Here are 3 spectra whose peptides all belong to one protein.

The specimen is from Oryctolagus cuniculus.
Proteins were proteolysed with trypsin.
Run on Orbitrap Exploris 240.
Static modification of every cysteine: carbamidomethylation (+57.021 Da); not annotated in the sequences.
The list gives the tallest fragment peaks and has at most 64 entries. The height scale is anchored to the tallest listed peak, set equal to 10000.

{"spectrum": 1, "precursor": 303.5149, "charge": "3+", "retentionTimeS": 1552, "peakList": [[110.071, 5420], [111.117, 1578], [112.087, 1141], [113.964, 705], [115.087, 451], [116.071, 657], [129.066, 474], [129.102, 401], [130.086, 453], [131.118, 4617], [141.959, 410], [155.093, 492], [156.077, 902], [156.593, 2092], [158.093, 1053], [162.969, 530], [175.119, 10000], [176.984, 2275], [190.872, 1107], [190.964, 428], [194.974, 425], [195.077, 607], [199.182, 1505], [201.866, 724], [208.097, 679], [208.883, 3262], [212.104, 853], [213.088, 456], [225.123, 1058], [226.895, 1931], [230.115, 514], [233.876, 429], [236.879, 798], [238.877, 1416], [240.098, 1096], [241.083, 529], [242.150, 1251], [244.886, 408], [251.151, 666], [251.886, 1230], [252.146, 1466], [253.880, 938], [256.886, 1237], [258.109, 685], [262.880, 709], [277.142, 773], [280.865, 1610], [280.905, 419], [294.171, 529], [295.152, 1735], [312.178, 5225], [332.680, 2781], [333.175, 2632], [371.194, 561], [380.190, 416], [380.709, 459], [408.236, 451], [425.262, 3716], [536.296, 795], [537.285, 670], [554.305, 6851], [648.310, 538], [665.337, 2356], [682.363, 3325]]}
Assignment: ILQEIHR - 0.99
Identified fragments: {"110.071": "immonium H", "112.087": "immonium R-17", "156.593": "y2^2", "158.093": "y1-17", "175.119": "y1", "199.182": "a2", "230.115": "int. QE-28", "240.098": "int. QE-18", "242.150": "int. LQ", "251.151": "int. IH", "258.109": "int. QE", "295.152": "y2-17", "312.178": "y2", "332.680": "y5-18^2", "333.175": "y5-17^2", "371.194": "int. LQE", "380.190": "int. EIH", "408.236": "y3-17", "425.262": "y3", "536.296": "y4-18", "554.305": "y4", "665.337": "y5-17", "682.363": "y5"}

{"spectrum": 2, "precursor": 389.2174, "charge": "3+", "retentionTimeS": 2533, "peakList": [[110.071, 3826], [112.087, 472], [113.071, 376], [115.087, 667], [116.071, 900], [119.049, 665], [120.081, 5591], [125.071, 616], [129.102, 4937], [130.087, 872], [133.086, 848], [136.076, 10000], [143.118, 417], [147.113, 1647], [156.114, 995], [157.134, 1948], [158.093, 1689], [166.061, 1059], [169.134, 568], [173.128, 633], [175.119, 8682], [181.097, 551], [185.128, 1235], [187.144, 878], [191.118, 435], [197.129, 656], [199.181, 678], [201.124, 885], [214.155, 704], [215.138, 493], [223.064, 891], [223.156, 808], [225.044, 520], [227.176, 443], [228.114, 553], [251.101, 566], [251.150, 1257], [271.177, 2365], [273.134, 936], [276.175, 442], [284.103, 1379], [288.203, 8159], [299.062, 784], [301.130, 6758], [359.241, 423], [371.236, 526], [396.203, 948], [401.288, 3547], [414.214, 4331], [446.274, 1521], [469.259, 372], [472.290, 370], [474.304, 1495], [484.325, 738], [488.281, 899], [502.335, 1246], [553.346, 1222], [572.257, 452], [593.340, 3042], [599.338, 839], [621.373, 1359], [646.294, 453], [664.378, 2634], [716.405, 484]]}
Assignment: YHLYSTILR - 0.99
Identified fragments: {"110.071": "immonium H", "112.087": "immonium R-17", "136.076": "immonium Y", "158.093": "y1-17", "175.119": "y1", "187.144": "int. TI-28", "197.129": "int. TI-18", "199.181": "int. IL-28", "215.138": "int. TI", "223.156": "int. HL-28", "227.176": "int. IL", "251.101": "int. YS", "251.150": "int. HL", "271.177": "y2-17", "273.134": "a2", "288.203": "y2", "301.130": "b2", "396.203": "b3-18", "401.288": "y3", "414.214": "b3", "484.325": "y4-18", "502.335": "y4", "646.294": "b5-18"}

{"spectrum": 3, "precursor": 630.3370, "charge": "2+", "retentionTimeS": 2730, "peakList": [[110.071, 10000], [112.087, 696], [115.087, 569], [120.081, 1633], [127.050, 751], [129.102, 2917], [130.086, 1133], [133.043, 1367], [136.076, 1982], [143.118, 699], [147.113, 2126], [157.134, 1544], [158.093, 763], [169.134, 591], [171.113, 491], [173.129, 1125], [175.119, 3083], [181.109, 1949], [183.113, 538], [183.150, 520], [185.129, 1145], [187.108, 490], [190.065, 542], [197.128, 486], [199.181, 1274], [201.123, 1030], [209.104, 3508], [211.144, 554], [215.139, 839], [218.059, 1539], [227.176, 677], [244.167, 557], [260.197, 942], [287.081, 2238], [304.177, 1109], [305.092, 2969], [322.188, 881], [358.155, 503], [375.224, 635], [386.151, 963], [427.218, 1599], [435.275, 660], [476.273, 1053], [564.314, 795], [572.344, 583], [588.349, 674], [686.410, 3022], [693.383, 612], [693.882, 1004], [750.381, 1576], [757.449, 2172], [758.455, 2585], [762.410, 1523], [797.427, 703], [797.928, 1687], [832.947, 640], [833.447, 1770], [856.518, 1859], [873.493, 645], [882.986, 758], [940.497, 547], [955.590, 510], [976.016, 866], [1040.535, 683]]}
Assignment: CGSVVAPITDLK - 0.99
Identified fragments: {"129.102": "y1-18", "130.086": "y1-17", "133.043": "a1", "147.113": "y1", "190.065": "a2", "218.059": "b2", "260.197": "y2", "287.081": "b3-18", "305.092": "b3", "375.224": "y3", "386.151": "b4-18", "427.218": "int. PITD", "476.273": "y4", "686.410": "y6", "757.449": "y7", "856.518": "y8", "955.590": "y9"}
Likely co-fragmented peptide: HALLEADVAAHQDRIDGITIQAR, charge 4, m/z 629.09; its peaks: y1 175.119, b2 209.104, b3 322.188, b4 435.275, b5 564.314, y5 588.349, b7 750.381, y7 758.455

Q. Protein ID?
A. Dipeptidyl peptidase like 10 (DPP10, G1TM04).

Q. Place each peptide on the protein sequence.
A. ILQEIHR (597-603), CGSVVAPITDLK (656-667), YHLYSTILR (753-761).

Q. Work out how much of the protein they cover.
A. 28 out of 782 residues (4%).